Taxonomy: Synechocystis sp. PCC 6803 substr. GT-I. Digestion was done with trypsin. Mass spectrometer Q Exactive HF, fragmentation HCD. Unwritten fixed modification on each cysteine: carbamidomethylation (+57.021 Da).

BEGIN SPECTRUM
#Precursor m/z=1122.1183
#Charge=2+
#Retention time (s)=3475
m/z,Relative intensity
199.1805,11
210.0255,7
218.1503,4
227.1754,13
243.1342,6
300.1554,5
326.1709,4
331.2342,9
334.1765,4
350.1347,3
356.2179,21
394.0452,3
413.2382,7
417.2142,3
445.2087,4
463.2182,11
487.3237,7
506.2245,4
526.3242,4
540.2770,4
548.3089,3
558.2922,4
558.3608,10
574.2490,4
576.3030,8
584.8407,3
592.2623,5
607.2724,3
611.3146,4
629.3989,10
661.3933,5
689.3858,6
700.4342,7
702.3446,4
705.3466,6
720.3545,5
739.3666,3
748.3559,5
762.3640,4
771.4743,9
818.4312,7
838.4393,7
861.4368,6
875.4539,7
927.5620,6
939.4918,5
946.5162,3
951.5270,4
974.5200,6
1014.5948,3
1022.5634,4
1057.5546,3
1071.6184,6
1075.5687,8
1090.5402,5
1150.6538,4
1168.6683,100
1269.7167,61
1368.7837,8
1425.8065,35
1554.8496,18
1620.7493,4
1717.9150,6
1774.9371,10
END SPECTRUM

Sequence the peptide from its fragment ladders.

In neutral form, the 2+ precursor at m/z 1122.1183 has a mass of 2242.222 Da.

Beginning at water plus a proton (19.018), read the y ions from the C-terminus:
y2 218.1503: +199.1325 = a gap that could be A + K
y3 331.2342: +113.0839 = L/I
y ion 487.3237: +156.0895 = a gap that could be R, or G + V
y ion 558.3608: +71.0371 = A
y ion 629.3989: +71.0381 = A
y ion 700.4342: +71.0353 = A
y ion 771.4743: +71.0401 = A
y ion 927.5620: +156.0877 = a gap that could be R, or G + V
y ion 1014.5948: +87.0328 = S
y ion 1071.6184: +57.0236 = G
y ion 1168.6683: +97.0499 = P
y ion 1269.7167: +101.0484 = T
y ion 1368.7837: +99.0670 = V
y ion 1425.8065: +57.0228 = G
y ion 1554.8496: +129.0431 = E
y ion 1717.9150: +163.0654 = Y
y ion 1774.9371: +57.0221 = G
Step from the last y ion to MH+: 468.29 = an open gap

Series: b; read from: N-terminus; start: a proton (1.007):
b2 227.1754: +226.1681 = tentatively L/I + L/I
b3 356.2179: +129.0425 = E
b5 526.3242: +170.1063 = a gap that could be A + V, or G + L/I
b6 689.3858: +163.0616 = Y
b7 818.4312: +129.0454 = E
b8 875.4539: +57.0227 = G
b9 974.5200: +99.0661 = V
b10 1075.5687: +101.0487 = T

b 356.2179 plus y 1774.9371 differs from the neutral mass plus two protons by 113.08 = L/I

Combined: [gap 226.1681]ELGYEGVTPGS[gap 156.0877]AAAA[gap 156.0895]L[gap 199.1325]. These steps give only the mass of each gap. Each L may be isoleucine.

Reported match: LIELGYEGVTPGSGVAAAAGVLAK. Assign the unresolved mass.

Gap 226.1681 -> LI (226.168)
Gap 156.0877 -> GV (156.090)
Gap 156.0895 -> GV (156.090)
Gap 199.1325 -> AK (199.132)
Calculated mass 2242.221 Da; observed 2242.222 Da.

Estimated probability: 99%
Assigned peaks:
199.1805,a2
218.1503,y2
227.1754,b2
243.1342,int(IE)
300.1554,int(ELG)
331.2342,y3
334.1765,int(LGY)
350.1347,int(GYE)
356.2179,b3
413.2382,int(IELG)
463.2182,int(ELGY)
487.3237,y5
526.3242,b5
558.3608,y6
584.8407,y14²⁺
629.3989,y7
661.3933,a6
689.3858,b6
700.4342,y8
771.4743,y9
818.4312,b7
875.4539,b8
927.5620,y11
974.5200,b9
1014.5948,y12
1057.5546,b10-H2O
1071.6184,y13
1075.5687,b10
1150.6538,y14-H2O
1168.6683,y14
1269.7167,y15
1368.7837,y16
1425.8065,y17
1554.8496,y18
1717.9150,y19
1774.9371,y20